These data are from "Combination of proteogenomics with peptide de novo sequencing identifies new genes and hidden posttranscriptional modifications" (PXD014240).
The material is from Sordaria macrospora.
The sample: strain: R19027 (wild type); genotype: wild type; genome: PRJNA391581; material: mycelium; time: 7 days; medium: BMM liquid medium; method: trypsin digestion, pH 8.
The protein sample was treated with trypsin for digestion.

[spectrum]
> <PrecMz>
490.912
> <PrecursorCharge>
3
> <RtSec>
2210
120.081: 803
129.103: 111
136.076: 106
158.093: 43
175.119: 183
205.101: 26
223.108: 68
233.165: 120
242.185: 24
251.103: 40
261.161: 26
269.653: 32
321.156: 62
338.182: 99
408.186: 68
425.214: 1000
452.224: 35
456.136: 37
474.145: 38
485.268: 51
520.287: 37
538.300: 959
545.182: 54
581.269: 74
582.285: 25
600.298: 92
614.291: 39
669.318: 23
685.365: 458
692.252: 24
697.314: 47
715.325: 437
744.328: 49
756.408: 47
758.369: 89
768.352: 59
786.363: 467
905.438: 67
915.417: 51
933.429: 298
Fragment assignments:
175.119  y1 +R
338.182  y2 +Y
425.214  y3 +S
538.300  y4 +I
269.653  y4^2+
685.365  y5 +F
756.408  y6 +A
242.185  b2 +KL
485.268  b5 +GGE
600.298  b6 +D
715.325  b7 +D
786.363  b8 +A
933.429  b9 +F
158.093  y1-17
321.156  y2-17
408.186  y3-17
520.287  y4-18
582.285  b6-18
697.314  b7-18
768.352  b8-18
915.417  b9-18
758.369  a8
905.438  a9
223.108  internal SY-28
233.165  internal FI-28
251.103  internal SY
261.161  internal FI
120.081  immonium F
136.076  immonium Y
Interpretation: KLGGEDDAFISYR - 0.99
Mods: none
Matched intensity: 92%
From protein: Trafficking protein particle complex subunit (SMACR_05351, A0A8S8ZUV2)
Position in protein: 95-107
Order not shown by the fragments: K1-L2, G3-E5